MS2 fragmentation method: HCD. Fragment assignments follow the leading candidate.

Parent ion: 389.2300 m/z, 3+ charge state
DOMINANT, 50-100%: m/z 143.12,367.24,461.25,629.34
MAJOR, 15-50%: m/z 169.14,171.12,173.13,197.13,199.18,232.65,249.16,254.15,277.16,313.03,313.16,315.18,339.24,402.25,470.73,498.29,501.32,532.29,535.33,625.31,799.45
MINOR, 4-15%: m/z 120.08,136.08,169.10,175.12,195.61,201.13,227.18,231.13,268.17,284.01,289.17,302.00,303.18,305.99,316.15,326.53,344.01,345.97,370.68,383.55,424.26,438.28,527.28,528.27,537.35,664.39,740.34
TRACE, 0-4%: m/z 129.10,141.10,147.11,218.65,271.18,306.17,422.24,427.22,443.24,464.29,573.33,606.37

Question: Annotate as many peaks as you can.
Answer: 141.10 int(PA-CO) | 143.12 a2+ | 169.10 int(PA) | 169.14 int(VP-CO) | 171.12 b2+ | 175.12 y1+ | 195.61 y3++ | 197.13 int(VP) | 231.13 y4++ | 254.15 int(PVG) | 268.17 b3+ | 303.18 y2+ | 306.17 y6-H2O++ | 315.18 y6++ | 339.24 a4+ | 367.24 b4+ | 424.26 b5+ | 443.24 y4-H2O+ | 461.25 y4+ | 498.29 y10++ | 532.29 y5+ | 535.33 int(PVGIPA) | 537.35 b6+ | 629.34 y6+ | 799.45 y8+

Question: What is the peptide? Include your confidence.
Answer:
1. AVPVGIPAASQR (very high, 99%)

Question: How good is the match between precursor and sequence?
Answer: Theory gives m/z 389.2278; the error is then +5.7 ppm.

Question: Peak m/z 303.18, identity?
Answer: The peak at m/z 303.18 is assigned to y2+, which represents the last 2 residues (QR), charge 1+.

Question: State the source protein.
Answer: Reticulon-4 receptor (RTN4R, Q9BZR6), residues 50 to 61.